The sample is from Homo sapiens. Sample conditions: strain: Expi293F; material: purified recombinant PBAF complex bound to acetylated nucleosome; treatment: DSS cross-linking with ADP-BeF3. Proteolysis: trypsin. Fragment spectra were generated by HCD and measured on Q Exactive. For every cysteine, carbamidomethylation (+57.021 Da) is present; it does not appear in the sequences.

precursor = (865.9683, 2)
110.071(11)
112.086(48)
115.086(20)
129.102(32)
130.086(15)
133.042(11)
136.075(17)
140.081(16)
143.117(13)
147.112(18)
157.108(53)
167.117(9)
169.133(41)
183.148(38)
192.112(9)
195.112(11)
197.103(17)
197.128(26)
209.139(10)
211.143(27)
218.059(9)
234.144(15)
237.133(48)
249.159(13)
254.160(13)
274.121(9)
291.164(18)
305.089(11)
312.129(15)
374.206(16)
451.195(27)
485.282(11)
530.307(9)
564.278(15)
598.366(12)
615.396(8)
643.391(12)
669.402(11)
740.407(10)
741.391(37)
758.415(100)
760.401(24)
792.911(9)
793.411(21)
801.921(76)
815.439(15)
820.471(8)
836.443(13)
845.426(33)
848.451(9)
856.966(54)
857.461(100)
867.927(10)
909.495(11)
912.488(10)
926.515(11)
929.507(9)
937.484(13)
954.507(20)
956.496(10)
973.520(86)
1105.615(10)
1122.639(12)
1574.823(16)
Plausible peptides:
* RPIYIDGRPVLCGSK	secure
Elemental formula: C76H127N23O21S
Monoisotopic mass: 1729.9298 Da
Bond coverage: 12 of 14
From protein: Microspherule protein 1 (MCRS1, Q96EZ8)
Protein positions: 410-424
Taxon: Homo sapiens
Peak assignments: Imm-R-NH3 = 112.086 | y1-H2O = 129.102 | y1-NH3 = 130.086 | Imm-C(cam) = 133.042 | Imm-Y = 136.075 | y1 = 147.112 | int(PV-CO) = 169.133 | int(PI-CO) = 183.148 | int(PV) = 197.128 | int(PI) = 211.143 | int(CG) = 218.059 | y2 = 234.144 | b2-NH3 = 237.133 | b2 = 254.160 | int(LC) = 274.121 | y3 = 291.164 | int(CGS) = 305.089 | int(PIY) = 374.206 | y4 = 451.195 | b4 = 530.307 | y5 = 564.278 | a5 = 615.396 | b5 = 643.391 | b6-H2O = 740.407 | b6-NH3 = 741.391 | b6 = 758.415 | y7 = 760.401 | b14(2+) = 792.911 | b7 = 815.439 | parent-H2O(2+) = 856.966 | parent-NH3(2+) = 857.461 | b8-NH3 = 954.507 | y9-NH3 = 956.496 | y9 = 973.520 | y14 = 1574.823